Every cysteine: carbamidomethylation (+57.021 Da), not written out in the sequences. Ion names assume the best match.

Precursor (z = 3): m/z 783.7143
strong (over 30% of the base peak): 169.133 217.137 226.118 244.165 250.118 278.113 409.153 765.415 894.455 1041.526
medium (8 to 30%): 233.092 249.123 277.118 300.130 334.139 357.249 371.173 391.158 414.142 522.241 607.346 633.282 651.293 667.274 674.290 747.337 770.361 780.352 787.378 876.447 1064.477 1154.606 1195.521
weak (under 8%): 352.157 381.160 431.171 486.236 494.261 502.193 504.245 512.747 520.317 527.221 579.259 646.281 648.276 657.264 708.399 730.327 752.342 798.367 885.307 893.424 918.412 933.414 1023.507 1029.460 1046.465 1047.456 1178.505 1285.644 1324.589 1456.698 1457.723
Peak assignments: [(244.165, "y2"), (357.249, "y3"), (520.317, "y4"), (607.346, "y5"), (708.399, "y6"), (765.415, "y7"), (894.455, "y8"), (1041.526, "y9"), (1154.606, "y10"), (1285.644, "y11"), (1456.698, "y13"), (278.113, "b2"), (409.153, "b3"), (522.241, "b4"), (579.259, "b5"), (893.424, "b8"), (1064.477, "b10"), (1195.521, "b11"), (876.447, "y8-H2O"), (1023.507, "y9-H2O"), (512.747, "y9-NH3++"), (648.276, "b6-H2O"), (747.337, "b7-H2O"), (933.414, "b9-NH3"), (1046.465, "b10-H2O"), (1047.456, "b10-NH3"), (1178.505, "b11-NH3"), (250.118, "a2"), (381.160, "a3"), (249.123, "int. FE-CO"), (277.118, "int. FE"), (300.130, "int. QGN"), (334.139, "int. FEG"), (431.171, "int. QGNM")]
Proposed sequence: NYMIGSVQGNMLFEGTSYLPK
How sure: very strong
Mods: none
Theoretical neutral mass: 2348.1181 Da
Bonds covered: 15 of 20
Residues the ladder does not order: N1-Y2, S6-Q8, G9-N10, P20-K21

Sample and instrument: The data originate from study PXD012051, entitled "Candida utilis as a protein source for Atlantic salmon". The sample comes from Salmo salar. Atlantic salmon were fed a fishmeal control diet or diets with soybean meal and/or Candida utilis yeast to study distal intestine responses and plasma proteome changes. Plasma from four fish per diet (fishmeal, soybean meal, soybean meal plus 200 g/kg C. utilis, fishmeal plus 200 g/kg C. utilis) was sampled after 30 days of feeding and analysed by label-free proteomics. Sample conditions: material: blood plasma. Digestion of the proteins employed trypsin. Spectra from Q Exactive.